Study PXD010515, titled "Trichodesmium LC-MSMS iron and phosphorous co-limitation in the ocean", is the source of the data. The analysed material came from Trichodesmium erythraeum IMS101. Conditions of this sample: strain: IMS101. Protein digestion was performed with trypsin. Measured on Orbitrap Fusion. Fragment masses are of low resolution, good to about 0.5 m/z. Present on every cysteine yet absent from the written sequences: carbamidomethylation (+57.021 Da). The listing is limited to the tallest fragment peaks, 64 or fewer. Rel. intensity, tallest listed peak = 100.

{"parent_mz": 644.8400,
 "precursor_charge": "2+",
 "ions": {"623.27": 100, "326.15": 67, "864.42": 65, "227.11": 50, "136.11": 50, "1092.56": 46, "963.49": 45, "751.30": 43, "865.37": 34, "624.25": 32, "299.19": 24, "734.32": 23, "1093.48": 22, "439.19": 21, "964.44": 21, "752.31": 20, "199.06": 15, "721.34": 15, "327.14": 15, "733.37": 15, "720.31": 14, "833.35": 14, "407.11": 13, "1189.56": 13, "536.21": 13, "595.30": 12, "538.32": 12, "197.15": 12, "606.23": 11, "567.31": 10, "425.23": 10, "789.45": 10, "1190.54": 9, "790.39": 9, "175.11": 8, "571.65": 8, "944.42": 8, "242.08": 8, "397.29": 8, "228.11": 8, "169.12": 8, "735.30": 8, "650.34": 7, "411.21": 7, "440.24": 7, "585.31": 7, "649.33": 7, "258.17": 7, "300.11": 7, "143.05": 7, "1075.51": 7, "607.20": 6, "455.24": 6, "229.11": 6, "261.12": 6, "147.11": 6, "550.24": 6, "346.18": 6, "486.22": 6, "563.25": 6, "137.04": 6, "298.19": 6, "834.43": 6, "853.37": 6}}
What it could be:
  VPEVLQPYMGR	99%
Chemical formula: C58H93N15O16S; Monoisotopic mass: 1287.6645 Da; Mass error: +0.7 ppm; Matched intensity: 67%; Backbone bonds with an ion: 7 of 10; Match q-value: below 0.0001; From protein: Serine--tRNA ligase (serS, Q10YR2); Protein positions: 412-422; Observed mass: 1287.665 Da
Peak annotations: 623.27 -> y5, 326.15 -> b3, 864.42 -> y7, 136.11 -> Y immonium, 1092.56 -> y9, 963.49 -> y8, 751.30 -> y6, 865.37 -> y7 isotope, 624.25 -> y5 isotope, 734.32 -> y6-NH3, 1093.48 -> y9 isotope, 964.44 -> y8 isotope, 752.31 -> y6 isotope, 733.37 -> y6-H2O, 407.11 -> b4-H2O, 1189.56 -> y10, 595.30 -> y10^2, 538.32 -> b5, 197.15 -> b2, 606.23 -> y5-NH3, 425.23 -> b4, 1190.54 -> y10 isotope, 175.11 -> y1, 397.29 -> a4, 169.12 -> a2, 735.30 -> y6-NH3 isotope, 649.33 -> b6-NH3, 1075.51 -> y9-NH3, 346.18 -> y3-NH3, 298.19 -> a3